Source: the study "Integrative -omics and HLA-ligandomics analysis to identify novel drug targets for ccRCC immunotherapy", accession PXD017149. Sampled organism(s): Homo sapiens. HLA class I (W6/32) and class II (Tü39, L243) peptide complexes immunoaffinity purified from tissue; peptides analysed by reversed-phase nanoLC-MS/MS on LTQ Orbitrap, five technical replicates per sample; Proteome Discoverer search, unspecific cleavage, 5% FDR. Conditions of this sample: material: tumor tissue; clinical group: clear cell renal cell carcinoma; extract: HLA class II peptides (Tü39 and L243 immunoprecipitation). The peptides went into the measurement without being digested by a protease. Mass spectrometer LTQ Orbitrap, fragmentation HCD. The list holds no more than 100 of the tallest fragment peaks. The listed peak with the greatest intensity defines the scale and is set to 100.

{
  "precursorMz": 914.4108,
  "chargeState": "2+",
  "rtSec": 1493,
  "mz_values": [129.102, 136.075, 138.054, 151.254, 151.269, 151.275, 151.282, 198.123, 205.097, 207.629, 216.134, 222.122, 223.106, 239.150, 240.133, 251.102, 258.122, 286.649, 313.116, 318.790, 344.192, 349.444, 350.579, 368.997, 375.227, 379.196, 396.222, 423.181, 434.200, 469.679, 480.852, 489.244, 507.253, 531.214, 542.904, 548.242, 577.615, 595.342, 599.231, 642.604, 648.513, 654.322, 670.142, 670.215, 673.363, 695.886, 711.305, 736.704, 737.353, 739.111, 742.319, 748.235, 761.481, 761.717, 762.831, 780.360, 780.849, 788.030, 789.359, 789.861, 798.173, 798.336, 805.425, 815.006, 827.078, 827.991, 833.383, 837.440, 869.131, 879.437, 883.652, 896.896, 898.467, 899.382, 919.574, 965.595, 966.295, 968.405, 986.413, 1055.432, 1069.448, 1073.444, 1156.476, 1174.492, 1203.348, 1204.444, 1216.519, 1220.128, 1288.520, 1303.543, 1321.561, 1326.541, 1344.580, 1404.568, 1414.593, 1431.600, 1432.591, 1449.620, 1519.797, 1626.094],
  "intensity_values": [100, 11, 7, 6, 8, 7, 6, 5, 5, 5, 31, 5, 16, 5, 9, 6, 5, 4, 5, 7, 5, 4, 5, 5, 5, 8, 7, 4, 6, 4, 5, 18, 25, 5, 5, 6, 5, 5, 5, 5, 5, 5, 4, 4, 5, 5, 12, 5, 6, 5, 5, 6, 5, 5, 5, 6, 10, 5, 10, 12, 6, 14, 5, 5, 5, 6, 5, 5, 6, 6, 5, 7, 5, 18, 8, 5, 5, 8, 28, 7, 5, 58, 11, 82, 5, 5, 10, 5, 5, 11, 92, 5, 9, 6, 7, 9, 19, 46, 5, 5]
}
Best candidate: YSKQFTSSTSYNRGDS
Reliability: 99%
Modifications: none
Molecular formula: C77H114N22O30
Matched intensity: 57%
Bonds covered: 11 of 15
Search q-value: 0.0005
Protein's organism: Homo sapiens
Neutral mass: 1826.807 Da
Order not shown by the fragments: Y1-S2, R13-S16
Annotated peaks: y4 (434.200); y5 (548.242); y6 (711.305); y7 (798.336); y8 (899.382); y9 (986.413); y10 (1073.444); y11 (1174.492); y12 (1321.561); y13 (1449.620); y14²⁺ (789.359); b2 (251.102); b3 (379.196); b4 (507.253); b5 (654.322); y5-NH3 (531.214); y9-H2O (968.405); y10-H2O (1055.432); y11-H2O (1156.476); y12-H2O (1303.543); y13-H2O (1431.600); y13-NH3 (1432.591); y14-H2O²⁺ (780.360); y14-NH3²⁺ (780.849); b4-H2O (489.244); b6-H2O (737.353); a2 (223.106); internal SK-H2O (198.123); internal SK (216.134); internal SKQ (344.192); imm(Y) (136.075); y14²⁺ 13C (789.861)